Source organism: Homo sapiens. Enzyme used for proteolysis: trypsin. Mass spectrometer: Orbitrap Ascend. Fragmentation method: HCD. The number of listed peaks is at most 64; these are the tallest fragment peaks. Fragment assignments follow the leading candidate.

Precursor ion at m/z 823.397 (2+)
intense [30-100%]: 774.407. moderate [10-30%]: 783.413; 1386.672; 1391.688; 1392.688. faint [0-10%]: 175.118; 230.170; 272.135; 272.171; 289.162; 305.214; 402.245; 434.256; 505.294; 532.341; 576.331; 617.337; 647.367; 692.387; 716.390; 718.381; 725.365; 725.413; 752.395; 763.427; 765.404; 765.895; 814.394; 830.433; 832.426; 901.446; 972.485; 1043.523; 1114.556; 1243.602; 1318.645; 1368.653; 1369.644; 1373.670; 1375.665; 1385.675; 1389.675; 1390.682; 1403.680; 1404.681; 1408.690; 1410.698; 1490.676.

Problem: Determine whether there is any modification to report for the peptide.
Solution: Yes. Mods: a TMTpro tag on the N-terminus and phosphorylation on S5.

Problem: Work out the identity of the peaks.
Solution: y1 at 175.118, y2-NH3 at 272.135, y2 at 289.162, whole tag at 305.214, y3 at 402.245, b1 at 434.256, b2 at 505.294, b3 at 576.331, y5 at 617.337, b4 at 647.367, b5-H3PO4 at 716.390, y6 at 718.381, p-H3PO4^2+ at 774.407, p-H2O^2+ at 814.394, b6-H3PO4 at 830.433, y7 at 832.426, y8-H3PO4 at 901.446, y9-H3PO4 at 972.485, y10-H3PO4 at 1043.523, y11-H3PO4 at 1114.556

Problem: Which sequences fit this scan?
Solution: (tmtpro)-EAAAS(ph)NTNTLNR (high)

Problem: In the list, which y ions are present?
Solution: y1, y2, y3, y5, y6 and y7.